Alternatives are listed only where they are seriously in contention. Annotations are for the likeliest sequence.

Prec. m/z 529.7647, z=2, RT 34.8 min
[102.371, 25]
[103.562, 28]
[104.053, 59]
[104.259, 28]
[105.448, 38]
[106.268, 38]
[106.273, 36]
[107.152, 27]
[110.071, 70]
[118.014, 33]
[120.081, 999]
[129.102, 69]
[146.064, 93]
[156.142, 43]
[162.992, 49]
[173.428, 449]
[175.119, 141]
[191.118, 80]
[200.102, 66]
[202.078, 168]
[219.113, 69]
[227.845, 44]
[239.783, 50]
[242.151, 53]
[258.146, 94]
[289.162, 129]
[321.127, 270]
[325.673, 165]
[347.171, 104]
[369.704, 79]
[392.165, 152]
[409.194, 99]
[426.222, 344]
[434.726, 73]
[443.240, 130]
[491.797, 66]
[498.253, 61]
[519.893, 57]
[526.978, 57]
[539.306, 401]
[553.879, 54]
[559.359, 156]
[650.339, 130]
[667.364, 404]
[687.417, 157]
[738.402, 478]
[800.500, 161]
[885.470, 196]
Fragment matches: 175.119 [y1 +R]; 289.162 [y2 +N]; 426.222 [y3 +H]; 539.306 [y4 +L]; 667.364 [y5 +Q]; 738.402 [y6 +A]; 369.704 [y6^2]; 885.470 [y7 +F]; 443.240 [y7^2]; 321.127 [b2 +[Acetyl]-MF]; 392.165 [b3 +A]; 409.194 [y3-17]; 650.339 [y5-17]; 325.673 [y5-17^2]; 434.726 [y7-17^2]; 146.064 [a1]; 191.118 [internal FA-28]; 200.102 [internal AQ]; 219.113 [internal FA]; 242.151 [internal QL]; 347.171 [internal FAQ]; 104.053 [imm. M]; 110.071 [imm. H]; 120.081 [imm. F]
Rank 1: [Acetyl]-MFAQLHNR 99%
Elemental formula: C46H71N15O12S | Calculated monoisotopic mass: 1057.5127 Da | Error: +2.0 ppm | Bond coverage: 7 of 7 | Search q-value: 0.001 | Neutral mass: 1057.515 Da | Stretches of unproven order: none

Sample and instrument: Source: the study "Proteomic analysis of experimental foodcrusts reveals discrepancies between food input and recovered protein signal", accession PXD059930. The protein sample was treated with trypsin for digestion. Instrument = Orbitrap Fusion; fragmentation = HCD.